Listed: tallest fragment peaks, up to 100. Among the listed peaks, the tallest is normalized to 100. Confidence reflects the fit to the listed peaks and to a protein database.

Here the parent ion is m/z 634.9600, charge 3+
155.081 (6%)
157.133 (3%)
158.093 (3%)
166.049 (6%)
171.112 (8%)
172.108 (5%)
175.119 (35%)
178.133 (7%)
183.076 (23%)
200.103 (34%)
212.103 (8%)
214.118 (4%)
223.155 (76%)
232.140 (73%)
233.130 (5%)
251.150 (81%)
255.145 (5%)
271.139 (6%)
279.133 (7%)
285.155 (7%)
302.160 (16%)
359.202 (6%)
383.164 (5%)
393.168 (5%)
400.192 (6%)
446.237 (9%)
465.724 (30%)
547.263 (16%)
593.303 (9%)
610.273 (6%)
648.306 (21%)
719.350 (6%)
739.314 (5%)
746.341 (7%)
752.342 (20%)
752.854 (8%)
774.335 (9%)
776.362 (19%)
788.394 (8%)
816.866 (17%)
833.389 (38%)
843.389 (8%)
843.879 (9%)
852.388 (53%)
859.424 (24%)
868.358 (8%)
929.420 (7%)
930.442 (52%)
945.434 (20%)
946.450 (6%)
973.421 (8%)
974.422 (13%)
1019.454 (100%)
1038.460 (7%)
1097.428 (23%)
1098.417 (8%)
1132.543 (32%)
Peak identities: 175.12 = y1; 400.19 = y4; 547.26 = y5; 648.31 = y6; 719.35 = y7; 776.36 = y8; 833.39 = y9; 930.44 = y10; 465.72 = y10²⁺; 816.87 = y16²⁺; 852.39 = y17²⁺; 200.10 = b2; 271.14 = b3; 973.42 = b9; 752.34 = b15²⁺; 158.09 = y1-NH3; 843.39 = y17-H2O²⁺; 843.88 = y17-NH3²⁺; 183.08 = b2-NH3; 172.11 = a2; 945.43 = a9; 212.10 = int PGG
Candidates, best first:
#1 AQAESRDNTPGGATFN[-17.0265]GAR (prob. 0.70)
#2 none of these (prob. 0.30)

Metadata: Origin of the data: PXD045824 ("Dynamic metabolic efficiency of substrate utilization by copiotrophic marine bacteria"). The study covers Alteromonas macleodii and Ruegeria pomeroyi DSS-3. Experimental condition: strain: DSS-3; material: cells; medium: acetate. Proteins were digested with trypsin. The experiment used Orbitrap Fusion as its mass spectrometer.